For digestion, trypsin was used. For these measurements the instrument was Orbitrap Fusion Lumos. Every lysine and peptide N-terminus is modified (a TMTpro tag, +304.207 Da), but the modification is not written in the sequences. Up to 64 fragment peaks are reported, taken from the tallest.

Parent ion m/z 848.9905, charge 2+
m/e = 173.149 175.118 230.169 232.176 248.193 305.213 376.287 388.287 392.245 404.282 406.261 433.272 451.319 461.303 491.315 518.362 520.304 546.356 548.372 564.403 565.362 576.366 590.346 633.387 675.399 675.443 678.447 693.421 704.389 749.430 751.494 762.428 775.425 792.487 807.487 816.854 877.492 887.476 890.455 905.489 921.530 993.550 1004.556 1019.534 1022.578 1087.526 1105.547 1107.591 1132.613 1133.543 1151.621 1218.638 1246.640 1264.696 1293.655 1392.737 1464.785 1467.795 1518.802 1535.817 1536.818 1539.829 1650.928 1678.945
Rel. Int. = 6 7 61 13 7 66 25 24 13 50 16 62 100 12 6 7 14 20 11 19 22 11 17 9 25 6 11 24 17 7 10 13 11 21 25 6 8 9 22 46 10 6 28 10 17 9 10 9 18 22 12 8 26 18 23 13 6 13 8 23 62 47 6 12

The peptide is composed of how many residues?
The peptide has 9 residues.

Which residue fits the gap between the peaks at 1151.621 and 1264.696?
With a residue mass of 113.084, leucine or isoleucine (L/I) matches the gap of 113.075.

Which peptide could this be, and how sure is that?
QIETEVQNK
Estimated confidence: secure
Alternatives: none in contention

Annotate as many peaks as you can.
{"y1": 451.319, "intact tag": 305.213, "b1": 433.272, "b5": 905.489, "b6": 1004.556, "b3": 675.399, "y3": 693.421, "y2": 565.362, "y4": 792.487, "b2": 546.356, "b7": 1132.613, "y8": 1264.696, "y6": 1022.578, "y7": 1151.621, "y5": 921.530, "b5-H2O": 887.476, "a5": 877.492, "a2": 518.362}